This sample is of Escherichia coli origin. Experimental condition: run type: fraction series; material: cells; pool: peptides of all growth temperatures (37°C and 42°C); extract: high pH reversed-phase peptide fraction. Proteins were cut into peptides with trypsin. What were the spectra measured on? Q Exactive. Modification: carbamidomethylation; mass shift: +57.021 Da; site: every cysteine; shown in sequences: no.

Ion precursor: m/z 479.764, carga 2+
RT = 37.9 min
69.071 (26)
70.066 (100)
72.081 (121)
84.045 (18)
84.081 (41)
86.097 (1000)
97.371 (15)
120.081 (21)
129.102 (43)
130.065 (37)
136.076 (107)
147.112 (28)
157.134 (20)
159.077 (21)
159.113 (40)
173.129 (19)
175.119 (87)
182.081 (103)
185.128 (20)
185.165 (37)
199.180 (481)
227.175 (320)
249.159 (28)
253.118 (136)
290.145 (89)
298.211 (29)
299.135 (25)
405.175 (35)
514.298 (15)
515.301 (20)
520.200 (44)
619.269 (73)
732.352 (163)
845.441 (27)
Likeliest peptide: ILLVDDDR, 0.99
Modifications: none; Chemical formula: C41H71N11O15; Monoisotopic mass: 957.5131 Da; Intensity explained: 72%; Bond coverage: 7 of 7; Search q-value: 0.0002; Protein: Transcriptional regulatory protein CpxR (cpxR, P0AE89); Protein positions: 4-11; Organism: Escherichia coli; Measured neutral mass: 957.513 Da
Matched peaks: imm. V at 72.081; imm. L/I at 86.097; y1 at 175.119; a2 at 199.180; b2 at 227.175; y2 at 290.145; y3 at 405.175; y4 at 520.200; y5 at 619.269; y6 at 732.352; y7 at 845.441